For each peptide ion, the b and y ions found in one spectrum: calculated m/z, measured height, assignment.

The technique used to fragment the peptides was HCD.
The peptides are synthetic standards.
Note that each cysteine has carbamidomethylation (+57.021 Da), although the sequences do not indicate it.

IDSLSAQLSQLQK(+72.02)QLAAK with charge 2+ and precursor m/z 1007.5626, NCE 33
147.113	100	y1
218.150	7	y2
229.118	11	b2
316.150	13	b3
530.330	7	y5
730.446	9	y6
858.504	5	y7
1186.679	9	y10
1498.859	6	y13

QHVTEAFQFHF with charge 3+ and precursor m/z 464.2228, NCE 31
166.086	5	y1
266.125	38	b2
289.640	5	y4²⁺
298.145	8	b5²⁺
303.145	100	y2
333.664	1	b6²⁺
363.174	12	y5²⁺
365.193	37	b3
450.214	60	y3
466.241	28	b4
471.227	1	b8²⁺
578.272	51	y4
595.283	42	b5
666.321	65	b6
725.341	36	y5
796.378	27	y6
813.389	7	b7
925.420	1	y7

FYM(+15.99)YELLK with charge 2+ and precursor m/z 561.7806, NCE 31
147.113	100	y1
260.197	34	y2
311.139	28	b2
333.197	68	y5²⁺
373.281	26	y3
458.174	18	b3
488.246	29	y7²⁺
502.324	14	y4
621.238	7	b4
665.387	68	y5
750.280	6	b5
812.422	76	y6
863.364	26	b6
975.486	35	y7

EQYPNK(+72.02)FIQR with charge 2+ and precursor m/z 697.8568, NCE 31
175.119	34	y1
258.108	52	b2
303.178	16	y2
382.227	1	y5²⁺
416.262	14	y3
421.172	4	b3
439.248	2	y6²⁺
487.775	48	y7²⁺
490.230	1	b7²⁺
518.225	1	b4
563.330	19	y4
569.306	12	y8²⁺
763.446	16	y5
877.489	12	y6
974.542	100	y7
979.452	1	b7
1092.536	1	b8
1137.605	32	y8

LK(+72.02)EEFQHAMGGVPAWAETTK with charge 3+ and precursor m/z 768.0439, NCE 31
147.113	16	y1
248.160	15	y2
314.207	61	b2
349.208	19	y3
368.187	1	y6²⁺
424.213	4	b6²⁺
443.250	22	b3
452.232	51	y8²⁺
478.251	12	y4
492.743	23	b7²⁺
528.261	25	b8²⁺
549.288	12	y5
572.293	5	b4
622.292	4	b10²⁺
650.803	14	b11²⁺
719.361	6	b5
728.356	20	y14²⁺
735.367	18	y6
806.404	15	y7
847.420	9	b6
903.457	100	y8
930.441	5	y17²⁺
977.462	2	b17²⁺
994.962	40	y18²⁺
1002.525	4	y9
1055.516	7	b8
1059.547	2	y10
1095.020	11	y19²⁺
1116.568	29	y11
1186.556	8	b9
1247.609	25	y12
1300.599	11	b11
1318.646	12	y13
1399.667	4	b12
1455.705	2	y14

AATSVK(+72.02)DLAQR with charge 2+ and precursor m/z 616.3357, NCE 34
143.081	18	b2
175.119	45	y1
244.129	8	b3
303.178	8	y2
331.161	7	b4
374.215	15	y3
401.725	9	y6²⁺
451.259	5	y7²⁺
487.299	29	y4
602.326	50	y5
802.442	100	y6
901.510	38	y7
988.542	40	y8
1089.590	16	y9

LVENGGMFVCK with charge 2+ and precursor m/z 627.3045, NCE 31
147.113	65	y1
213.160	88	b2
307.143	100	y2
342.202	20	b3
342.664	4	y5²⁺
406.212	42	y3
456.245	6	b4
456.707	3	y8²⁺
521.228	1	y9²⁺
553.280	41	y4
570.288	11	b6
684.321	19	y5
741.342	19	y6
798.364	34	y7
912.407	58	y8
1041.449	99	y9
1107.496	1	b10
1140.518	12	y10

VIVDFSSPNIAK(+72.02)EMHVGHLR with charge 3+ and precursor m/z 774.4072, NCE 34
175.119	47	y1
213.160	100	b2
288.203	14	y2
312.228	7	b3
425.262	8	y3
427.255	7	b4
482.283	52	y4
581.352	27	y5
589.809	5	y9²⁺
625.327	10	y10²⁺
681.869	6	y11²⁺
718.411	39	y6
738.891	6	y12²⁺
787.417	69	y13²⁺
830.933	19	y14²⁺
849.451	34	y7
874.449	14	y15²⁺
947.983	11	y16²⁺
948.980	10	b17²⁺
978.494	45	y8
1005.497	15	y17²⁺
1055.031	9	y18²⁺
1178.610	35	y9
1249.647	85	y10
1362.731	17	y11
1476.774	9	y12
1573.827	27	y13
1660.859	5	y14

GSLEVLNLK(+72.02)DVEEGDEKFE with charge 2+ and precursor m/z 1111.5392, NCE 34
258.145	39	b3
295.129	12	y2
387.187	100	b4
423.224	36	y3
486.256	31	b5
552.266	23	y4
724.315	33	y6
826.467	17	b8
853.357	21	y7
982.400	22	y8
1081.468	27	y9
1196.495	38	y10
1396.611	37	y11
1509.696	32	y12
1623.738	34	y13
1736.823	24	y14

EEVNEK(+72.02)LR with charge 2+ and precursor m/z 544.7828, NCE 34
175.119	42	y1
259.092	29	b2
288.203	25	y2
358.161	1	b3
366.206	2	y5²⁺
415.740	1	y6²⁺
488.319	32	y3
617.362	35	y4
731.405	100	y5
830.473	53	y6
959.516	5	y7

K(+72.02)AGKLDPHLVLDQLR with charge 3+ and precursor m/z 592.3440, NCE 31
175.119	9	y1
266.148	1	y4²⁺
272.160	3	b2
288.203	1	y2
372.224	2	y6²⁺
391.724	1	b7²⁺
416.262	1	y3
428.766	1	y7²⁺
457.277	1	b4
460.253	1	b8²⁺
497.296	6	y8²⁺
531.289	3	y4
545.822	7	y9²⁺
566.330	1	b10²⁺
570.361	1	b5
644.373	64	y5
685.388	15	b6
743.441	100	y6
782.441	1	b7
856.525	71	y7
919.500	1	b8